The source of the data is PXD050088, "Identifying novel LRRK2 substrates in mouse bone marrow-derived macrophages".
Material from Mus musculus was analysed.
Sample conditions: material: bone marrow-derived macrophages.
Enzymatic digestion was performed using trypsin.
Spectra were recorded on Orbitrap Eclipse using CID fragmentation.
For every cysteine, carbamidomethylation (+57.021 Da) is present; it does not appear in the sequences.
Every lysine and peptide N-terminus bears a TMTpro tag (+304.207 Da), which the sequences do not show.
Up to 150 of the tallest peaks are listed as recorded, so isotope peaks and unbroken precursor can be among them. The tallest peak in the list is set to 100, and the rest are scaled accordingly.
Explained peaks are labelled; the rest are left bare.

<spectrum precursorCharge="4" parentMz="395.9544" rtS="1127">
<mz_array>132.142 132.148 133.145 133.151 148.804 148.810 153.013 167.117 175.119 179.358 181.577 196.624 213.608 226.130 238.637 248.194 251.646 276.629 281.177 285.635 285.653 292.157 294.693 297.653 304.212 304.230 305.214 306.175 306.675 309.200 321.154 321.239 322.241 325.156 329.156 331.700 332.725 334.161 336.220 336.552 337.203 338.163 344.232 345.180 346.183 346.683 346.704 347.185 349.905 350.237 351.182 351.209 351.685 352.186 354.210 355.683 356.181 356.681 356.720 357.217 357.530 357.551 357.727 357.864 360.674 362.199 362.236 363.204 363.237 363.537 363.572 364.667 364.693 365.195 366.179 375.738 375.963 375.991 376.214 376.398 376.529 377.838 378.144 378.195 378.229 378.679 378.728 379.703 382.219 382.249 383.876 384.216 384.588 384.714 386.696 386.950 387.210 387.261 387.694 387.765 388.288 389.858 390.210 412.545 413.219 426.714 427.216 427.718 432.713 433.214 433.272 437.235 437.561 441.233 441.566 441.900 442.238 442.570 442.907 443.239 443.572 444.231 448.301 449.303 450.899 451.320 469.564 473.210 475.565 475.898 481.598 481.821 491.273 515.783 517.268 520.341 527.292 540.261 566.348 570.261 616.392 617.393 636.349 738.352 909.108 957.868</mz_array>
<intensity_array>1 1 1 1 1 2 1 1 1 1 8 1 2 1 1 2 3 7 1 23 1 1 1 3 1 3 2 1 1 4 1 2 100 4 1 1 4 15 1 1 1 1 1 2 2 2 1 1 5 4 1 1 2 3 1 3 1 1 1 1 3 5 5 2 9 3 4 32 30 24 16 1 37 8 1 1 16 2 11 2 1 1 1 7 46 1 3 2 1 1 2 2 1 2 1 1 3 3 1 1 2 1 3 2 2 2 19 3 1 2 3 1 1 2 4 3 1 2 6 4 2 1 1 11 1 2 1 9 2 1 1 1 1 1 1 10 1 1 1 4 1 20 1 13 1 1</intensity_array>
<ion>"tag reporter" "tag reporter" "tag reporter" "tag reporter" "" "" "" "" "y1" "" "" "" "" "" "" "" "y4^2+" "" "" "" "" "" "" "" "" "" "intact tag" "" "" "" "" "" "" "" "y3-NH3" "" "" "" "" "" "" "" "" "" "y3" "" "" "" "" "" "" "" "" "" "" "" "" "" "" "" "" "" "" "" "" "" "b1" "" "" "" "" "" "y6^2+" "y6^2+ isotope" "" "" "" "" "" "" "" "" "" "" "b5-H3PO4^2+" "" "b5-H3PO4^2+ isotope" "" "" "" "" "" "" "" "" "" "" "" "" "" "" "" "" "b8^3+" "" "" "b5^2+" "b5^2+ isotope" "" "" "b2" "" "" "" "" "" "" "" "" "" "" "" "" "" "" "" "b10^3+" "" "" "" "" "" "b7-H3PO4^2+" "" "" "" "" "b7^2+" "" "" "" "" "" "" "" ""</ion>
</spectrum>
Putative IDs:
1. GAPRS(+79.97)PERNGR | 98%
Modified residues: phosphorylation on S5
Chemical formula: C55[13C]7H107N22[15N]2O22P
Calculated monoisotopic mass: 1579.7905 Da
Matched intensity: 20%
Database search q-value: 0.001
From protein: DDHD domain containing 1 (Ddhd1, F8WIJ5)
Location: 7-17
Observed mass: 1579.788 Da
Order not fixed by the main ion series: P3-S5, P6-E7, N9-G10